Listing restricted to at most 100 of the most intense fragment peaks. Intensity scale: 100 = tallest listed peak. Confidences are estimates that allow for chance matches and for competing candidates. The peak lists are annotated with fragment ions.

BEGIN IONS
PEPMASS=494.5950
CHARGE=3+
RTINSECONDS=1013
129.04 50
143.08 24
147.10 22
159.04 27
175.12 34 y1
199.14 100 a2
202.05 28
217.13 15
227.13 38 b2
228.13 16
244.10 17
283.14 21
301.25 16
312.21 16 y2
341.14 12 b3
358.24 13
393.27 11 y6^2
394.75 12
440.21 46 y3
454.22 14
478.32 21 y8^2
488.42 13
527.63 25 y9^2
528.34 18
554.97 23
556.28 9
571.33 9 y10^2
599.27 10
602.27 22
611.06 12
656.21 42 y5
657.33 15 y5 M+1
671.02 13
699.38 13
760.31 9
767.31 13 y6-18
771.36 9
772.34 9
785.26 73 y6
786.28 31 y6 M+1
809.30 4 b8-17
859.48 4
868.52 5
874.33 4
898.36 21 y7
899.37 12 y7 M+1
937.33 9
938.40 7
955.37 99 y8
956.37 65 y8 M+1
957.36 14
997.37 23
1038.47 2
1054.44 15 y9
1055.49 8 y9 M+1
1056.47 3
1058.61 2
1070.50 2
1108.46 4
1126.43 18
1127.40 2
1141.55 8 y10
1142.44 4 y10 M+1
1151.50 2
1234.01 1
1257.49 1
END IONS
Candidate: ILNSVGIETDQHR [0.99]
Modified residues: none; Elemental formula: C62H104N20O22; Intensity explained: 57%; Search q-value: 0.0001; Measured neutral mass: 1480.763 Da

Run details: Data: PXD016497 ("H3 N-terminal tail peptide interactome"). The biological source of the sample is Xenopus laevis. Conditions of this sample: material: egg extract; extract: biotinylated H3.3 N-terminal tail peptide pull-down, streptavidin beads. Digestion of the proteins employed trypsin. Mass spectrometer: Orbitrap Fusion. Fragmentation method: HCD. Expect fragment mass errors of up to 0.5 m/z.